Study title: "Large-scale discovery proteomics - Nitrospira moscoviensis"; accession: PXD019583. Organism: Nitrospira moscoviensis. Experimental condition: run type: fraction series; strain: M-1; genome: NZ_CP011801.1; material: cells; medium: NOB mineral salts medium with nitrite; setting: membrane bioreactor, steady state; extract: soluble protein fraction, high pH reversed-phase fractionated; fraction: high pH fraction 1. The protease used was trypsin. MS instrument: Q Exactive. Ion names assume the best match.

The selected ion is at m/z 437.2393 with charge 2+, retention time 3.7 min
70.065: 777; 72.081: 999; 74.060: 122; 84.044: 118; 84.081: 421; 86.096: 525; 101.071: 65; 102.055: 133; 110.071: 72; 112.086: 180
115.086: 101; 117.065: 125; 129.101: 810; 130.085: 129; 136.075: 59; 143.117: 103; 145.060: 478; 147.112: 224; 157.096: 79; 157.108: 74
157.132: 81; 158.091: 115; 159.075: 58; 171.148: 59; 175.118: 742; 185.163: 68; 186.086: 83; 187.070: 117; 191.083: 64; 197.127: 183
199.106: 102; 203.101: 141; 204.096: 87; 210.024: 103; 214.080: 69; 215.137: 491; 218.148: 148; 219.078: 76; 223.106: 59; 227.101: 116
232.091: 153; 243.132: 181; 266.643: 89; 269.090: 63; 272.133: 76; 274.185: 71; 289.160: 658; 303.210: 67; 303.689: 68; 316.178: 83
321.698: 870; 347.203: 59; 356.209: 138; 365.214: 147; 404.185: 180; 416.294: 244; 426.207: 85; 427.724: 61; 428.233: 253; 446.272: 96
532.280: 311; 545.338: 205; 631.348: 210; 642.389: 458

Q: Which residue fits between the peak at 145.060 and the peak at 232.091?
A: The observed gap, 87.031, agrees with the residue mass of serine (S), 87.032.

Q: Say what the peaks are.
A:
175.118,y1 +R
303.210,y2 +K
416.294,y3 +L
545.338,y4 +E
642.389,y5 +P
321.698,y5²⁺
365.214,y6²⁺ +S
145.060,b2 +SG
232.091,b3 +S
157.108,y1-H2O
158.091,y1-NH3
356.209,y6-H2O²⁺
214.080,b3-H2O
117.065,a2
204.096,a3
428.233,parent-H2O²⁺
199.106,internal PE-CO
215.137,internal EL-CO
227.101,internal PE
243.132,internal EL
70.065,P immonium
84.044,E-H2O immonium
84.081,K-NH3 immonium
86.096,L/I immonium
102.055,E immonium
112.086,R-NH3 immonium

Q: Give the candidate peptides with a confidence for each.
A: {"SGSPELKR": "99%"}

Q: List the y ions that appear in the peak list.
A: y1, y2, y3, y4, y5 and y6.

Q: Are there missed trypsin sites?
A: 1, C-terminal to K7.